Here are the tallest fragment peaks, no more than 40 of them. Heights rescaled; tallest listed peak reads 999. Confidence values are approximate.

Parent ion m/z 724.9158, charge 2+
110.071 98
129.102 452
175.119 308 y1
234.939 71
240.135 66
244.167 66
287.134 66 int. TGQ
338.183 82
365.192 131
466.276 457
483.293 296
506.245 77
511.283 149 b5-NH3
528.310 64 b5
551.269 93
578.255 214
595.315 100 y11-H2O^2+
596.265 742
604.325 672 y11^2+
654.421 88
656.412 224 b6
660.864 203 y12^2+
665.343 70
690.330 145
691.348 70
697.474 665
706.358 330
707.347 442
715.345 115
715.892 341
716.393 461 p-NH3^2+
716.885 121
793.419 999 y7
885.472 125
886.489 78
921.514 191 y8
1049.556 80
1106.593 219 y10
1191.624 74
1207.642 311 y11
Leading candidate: KITGQKPSVTYAR, near certain, 99%
Formula: C64H109N19O19
Calculated mass: 1447.8147 Da
Error: +1.6 ppm
Share of listed intensity explained: 42%
Bond coverage: 6 of 12
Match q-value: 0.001
Source protein: Large ribosomal subunit protein uL5 (rplE, B2UQM3)
Position in protein: 61-73
Measured neutral mass: 1447.817 Da

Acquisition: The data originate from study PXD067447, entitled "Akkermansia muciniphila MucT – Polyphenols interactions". Derived from Akkermansia muciniphila ATCC BAA-835. Sample details: strain: MucT (ATCC BAA-835); material: cells; medium: basal medium; treatment: vehicle control; time: 12 h. Proteolysis: trypsin. Instrument: Orbitrap Exploris 480 (fragmentation by HCD).